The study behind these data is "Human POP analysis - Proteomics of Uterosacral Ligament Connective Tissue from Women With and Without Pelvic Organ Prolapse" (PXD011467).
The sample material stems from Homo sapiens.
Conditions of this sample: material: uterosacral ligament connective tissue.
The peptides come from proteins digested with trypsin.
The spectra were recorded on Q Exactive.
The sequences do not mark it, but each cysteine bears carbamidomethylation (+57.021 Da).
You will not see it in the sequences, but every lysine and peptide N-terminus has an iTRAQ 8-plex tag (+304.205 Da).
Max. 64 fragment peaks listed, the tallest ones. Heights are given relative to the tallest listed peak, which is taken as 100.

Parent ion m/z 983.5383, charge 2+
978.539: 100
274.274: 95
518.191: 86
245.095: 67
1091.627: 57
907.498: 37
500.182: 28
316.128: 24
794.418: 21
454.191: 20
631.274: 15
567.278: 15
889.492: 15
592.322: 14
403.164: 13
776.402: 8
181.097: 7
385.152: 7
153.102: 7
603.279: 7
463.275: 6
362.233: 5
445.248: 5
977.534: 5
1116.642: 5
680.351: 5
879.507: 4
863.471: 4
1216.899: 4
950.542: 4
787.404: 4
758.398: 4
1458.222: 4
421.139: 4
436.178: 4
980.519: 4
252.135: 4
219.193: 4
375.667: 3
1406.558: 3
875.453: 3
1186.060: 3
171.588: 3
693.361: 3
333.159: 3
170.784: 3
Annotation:
y8 875.453
b1 362.233
b2 463.275
b3 592.322
b4 693.361
b5 794.418
b6 907.498
b7 978.539
b8 1091.627
b5-H2O 776.402
b6-H2O 889.492
a6 879.507
a7 950.542
int PM[Oxidation]AS 403.164
int M[Oxidation]ASD 421.139
int PM[Oxidation]ASD 518.191
int PM[Oxidation]ASDL 631.274
Candidates, best first:
1. GTETTLALPM[Oxidation]ASDLLL	0.70
2. GTETTLALP[Oxidation]MASDLLL	0.25